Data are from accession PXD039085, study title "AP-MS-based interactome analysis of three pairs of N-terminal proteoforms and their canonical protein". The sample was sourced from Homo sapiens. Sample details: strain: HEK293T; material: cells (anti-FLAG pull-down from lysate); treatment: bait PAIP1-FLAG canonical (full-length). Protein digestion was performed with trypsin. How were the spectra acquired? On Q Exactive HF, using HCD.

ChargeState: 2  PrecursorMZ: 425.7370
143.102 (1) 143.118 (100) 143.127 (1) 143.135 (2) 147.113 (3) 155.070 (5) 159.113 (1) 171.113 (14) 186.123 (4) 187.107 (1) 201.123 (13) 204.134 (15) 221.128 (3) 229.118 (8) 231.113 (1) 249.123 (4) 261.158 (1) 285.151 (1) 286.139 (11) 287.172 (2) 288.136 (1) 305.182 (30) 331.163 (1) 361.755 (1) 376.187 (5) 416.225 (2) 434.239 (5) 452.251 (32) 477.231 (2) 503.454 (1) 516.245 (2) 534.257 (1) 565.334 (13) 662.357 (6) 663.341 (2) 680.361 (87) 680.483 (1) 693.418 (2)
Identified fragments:
143.118,a2
147.113,y1
171.113,b2
186.123,y2-18
187.107,y2-17
201.123,int. ID-28
204.134,y2
221.128,int. FT-28
229.118,int. ID
231.113,int. FT-18
249.123,int. FT
261.158,int. IF
286.139,b3
287.172,y3-18
305.182,y3
376.187,int. DIF
434.239,y4-18
452.251,y4
477.231,int. DIFT
565.334,y5
662.357,y6-18
663.341,y6-17
680.361,y6
Hits:
1. GIDIFTGK (high, 99%)
Mods: none | Formula: C39H63N9O12 | Mass error: -0.2 ppm | Bond coverage: 6 of 7 | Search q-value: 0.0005 | Observed mass: 849.459 Da | Termini: one end was not made by the enzyme